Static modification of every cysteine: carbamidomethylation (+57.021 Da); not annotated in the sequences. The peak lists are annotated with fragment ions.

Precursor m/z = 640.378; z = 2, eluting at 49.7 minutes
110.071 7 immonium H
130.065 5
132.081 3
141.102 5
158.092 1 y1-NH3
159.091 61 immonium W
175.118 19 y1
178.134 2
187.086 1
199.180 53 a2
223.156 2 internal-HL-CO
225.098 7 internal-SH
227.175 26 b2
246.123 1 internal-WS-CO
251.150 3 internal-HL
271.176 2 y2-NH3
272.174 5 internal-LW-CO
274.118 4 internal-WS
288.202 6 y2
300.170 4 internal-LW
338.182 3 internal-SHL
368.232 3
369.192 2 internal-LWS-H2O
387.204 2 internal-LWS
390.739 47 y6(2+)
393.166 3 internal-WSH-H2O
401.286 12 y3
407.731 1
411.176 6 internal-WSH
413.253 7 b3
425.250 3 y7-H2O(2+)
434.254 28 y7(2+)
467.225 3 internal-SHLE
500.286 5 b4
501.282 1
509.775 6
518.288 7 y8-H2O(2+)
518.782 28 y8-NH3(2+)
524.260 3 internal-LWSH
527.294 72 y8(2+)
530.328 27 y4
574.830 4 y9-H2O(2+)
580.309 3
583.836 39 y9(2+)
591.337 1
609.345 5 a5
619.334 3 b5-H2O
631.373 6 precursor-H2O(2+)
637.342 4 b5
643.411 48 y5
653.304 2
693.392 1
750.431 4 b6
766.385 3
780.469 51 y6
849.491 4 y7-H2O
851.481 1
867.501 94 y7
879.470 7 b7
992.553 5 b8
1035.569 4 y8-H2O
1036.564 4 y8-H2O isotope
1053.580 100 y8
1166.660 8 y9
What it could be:
#1 ILWSHLELLR | 99%
Chemical formula: C61H98N16O14 | Theoretical neutral mass: 1278.7448 Da | Share of listed intensity explained: 96% | Cleavages seen: 9 of 9 | Source protein: GA-binding protein alpha chain (GABPA, Q06546) | Position in protein: 239-248 | Protein's organism: Homo sapiens | Measured neutral mass: 1278.741 Da | Residues whose order the peaks leave open: none

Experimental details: The specimen is from Homo sapiens. Peptides were fragmented with HCD.